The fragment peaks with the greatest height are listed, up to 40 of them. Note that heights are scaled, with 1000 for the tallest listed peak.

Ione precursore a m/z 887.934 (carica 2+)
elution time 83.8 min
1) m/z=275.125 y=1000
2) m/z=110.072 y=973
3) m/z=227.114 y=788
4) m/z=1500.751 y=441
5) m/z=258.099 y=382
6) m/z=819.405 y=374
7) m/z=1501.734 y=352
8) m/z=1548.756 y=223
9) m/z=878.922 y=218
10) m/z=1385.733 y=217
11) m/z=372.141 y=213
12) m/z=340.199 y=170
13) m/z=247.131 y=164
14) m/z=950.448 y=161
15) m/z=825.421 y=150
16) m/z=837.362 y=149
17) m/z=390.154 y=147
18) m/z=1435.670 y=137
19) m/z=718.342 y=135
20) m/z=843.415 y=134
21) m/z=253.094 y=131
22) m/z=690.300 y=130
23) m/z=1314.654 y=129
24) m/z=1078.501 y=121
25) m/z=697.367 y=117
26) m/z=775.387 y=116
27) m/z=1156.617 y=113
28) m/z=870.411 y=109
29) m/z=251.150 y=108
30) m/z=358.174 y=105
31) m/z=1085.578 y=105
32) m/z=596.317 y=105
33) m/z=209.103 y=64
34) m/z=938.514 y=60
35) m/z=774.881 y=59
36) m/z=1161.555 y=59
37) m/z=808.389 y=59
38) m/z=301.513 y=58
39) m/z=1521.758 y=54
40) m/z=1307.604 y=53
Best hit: HHDAGTAFIQTQQLHA
Estimated confidence: 0.99
Also possible: none in contention
PTMs: none
Formula: C77H115N25O24
Calculated monoisotopic mass: 1773.8547 Da
Share of listed intensity explained: 86%
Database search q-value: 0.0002
Measured neutral mass: 1773.853 Da
Cleavage: one end was not made by the enzyme
Fragment annotation:
1) m/z=275.125 y=1000 id=b2
2) m/z=110.072 y=973 id=immonium H
3) m/z=227.114 y=788 id=y2
4) m/z=1500.751 y=441 id=y14
5) m/z=258.099 y=382 id=unassigned
6) m/z=819.405 y=374 id=y15 2+
7) m/z=1501.734 y=352 id=unassigned
8) m/z=1548.756 y=223 id=b14
9) m/z=878.922 y=218 id=prec-H2O 2+
10) m/z=1385.733 y=217 id=y13
11) m/z=372.141 y=213 id=b3-H2O
12) m/z=340.199 y=170 id=y3
13) m/z=247.131 y=164 id=a2
14) m/z=950.448 y=161 id=b9
15) m/z=825.421 y=150 id=y7
16) m/z=837.362 y=149 id=b8
17) m/z=390.154 y=147 id=b3
18) m/z=1435.670 y=137 id=b13
19) m/z=718.342 y=135 id=b13 2+
20) m/z=843.415 y=134 id=b15 2+
21) m/z=253.094 y=131 id=HD internal
22) m/z=690.300 y=130 id=b7
23) m/z=1314.654 y=129 id=unassigned
24) m/z=1078.501 y=121 id=b10
25) m/z=697.367 y=117 id=y6
26) m/z=775.387 y=116 id=unassigned
27) m/z=1156.617 y=113 id=y10
28) m/z=870.411 y=109 id=unassigned
29) m/z=251.150 y=108 id=LH internal
30) m/z=358.174 y=105 id=QTQ internal
31) m/z=1085.578 y=105 id=y9
32) m/z=596.317 y=105 id=y5
33) m/z=209.103 y=64 id=y2-H2O
34) m/z=938.514 y=60 id=y8
35) m/z=774.881 y=59 id=b14 2+
36) m/z=1161.555 y=59 id=b11-H2O
37) m/z=808.389 y=59 id=y7-NH3
38) m/z=301.513 y=58 id=unassigned
39) m/z=1521.758 y=54 id=unassigned
40) m/z=1307.604 y=53 id=b12

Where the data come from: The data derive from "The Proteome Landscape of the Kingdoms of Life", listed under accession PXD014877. Experimental condition: organism: Gallus gallus; fraction: high-pH fraction 7. Proteins were subjected to digestion with trypsin. The peptide ions were fragmented by HCD; the mass spectrometer was Q Exactive.